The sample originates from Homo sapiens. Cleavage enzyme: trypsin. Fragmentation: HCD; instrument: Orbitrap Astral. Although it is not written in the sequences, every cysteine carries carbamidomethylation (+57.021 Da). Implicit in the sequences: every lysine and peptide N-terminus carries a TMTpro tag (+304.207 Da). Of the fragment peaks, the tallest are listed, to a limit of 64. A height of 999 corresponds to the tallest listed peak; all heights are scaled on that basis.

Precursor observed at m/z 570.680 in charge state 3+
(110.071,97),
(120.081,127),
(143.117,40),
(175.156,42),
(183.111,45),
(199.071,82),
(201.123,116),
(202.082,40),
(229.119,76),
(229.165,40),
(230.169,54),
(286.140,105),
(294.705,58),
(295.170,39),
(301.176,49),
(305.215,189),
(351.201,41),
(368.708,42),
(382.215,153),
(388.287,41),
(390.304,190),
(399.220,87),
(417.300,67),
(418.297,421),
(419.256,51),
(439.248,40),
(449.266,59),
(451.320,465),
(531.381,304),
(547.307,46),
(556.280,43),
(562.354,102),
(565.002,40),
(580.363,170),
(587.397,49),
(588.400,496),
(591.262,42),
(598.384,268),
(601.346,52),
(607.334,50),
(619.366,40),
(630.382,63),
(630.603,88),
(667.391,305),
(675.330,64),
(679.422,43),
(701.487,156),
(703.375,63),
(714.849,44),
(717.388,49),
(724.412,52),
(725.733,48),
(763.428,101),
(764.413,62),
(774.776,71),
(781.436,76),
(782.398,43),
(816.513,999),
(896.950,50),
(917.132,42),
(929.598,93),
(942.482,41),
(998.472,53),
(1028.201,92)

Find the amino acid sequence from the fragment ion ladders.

The neutral mass is 1709.018 Da for the 3+ precursor at m/z 570.680.

y series, reading in from the C-terminus, initial value water plus a proton (19.018):
y1 451.320: +432.302 = K(+304.21)
y2 580.363: +129.043 = E
y3 667.391: +87.028 = S
y4 781.436: +114.045 = N
Subtract the last y ion from the whole peptide (MH+): 928.59 = an unassigned stretch

b ladder from the N-terminus, baseline proton = 1.007:
b1 418.297: +417.290 = L/I with the terminal +304.21
b2 531.381: +113.084 = L/I
b3 588.400: +57.019 = G
b4 701.487: +113.087 = L/I
b5 816.513: +115.026 = D
b6 929.598: +113.085 = L/I

IIGIDINSEK is the matched peptide, and its calculated mass is 1709.022 Da. Telling L from I takes more than these masses.

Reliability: near certain, 99%
Fragment annotation:
y1: 451.32
y2: 580.36
y3: 667.39
y4: 781.44
b1: 418.30
b2: 531.38
b3: 588.40
b4: 701.49
b5: 816.51
b6: 929.60
y2-H2O: 562.35
y4-H2O: 763.43
y4-NH3: 764.41
y4-H2O++: 382.22
y5-NH3++: 439.25
a1: 390.30
precursor-NH3+++: 565.00
internal ID-CO: 201.12
internal NS: 202.08
internal ID: 229.12
internal GID: 286.14
internal IGID: 399.22
cleaved tag: 305.22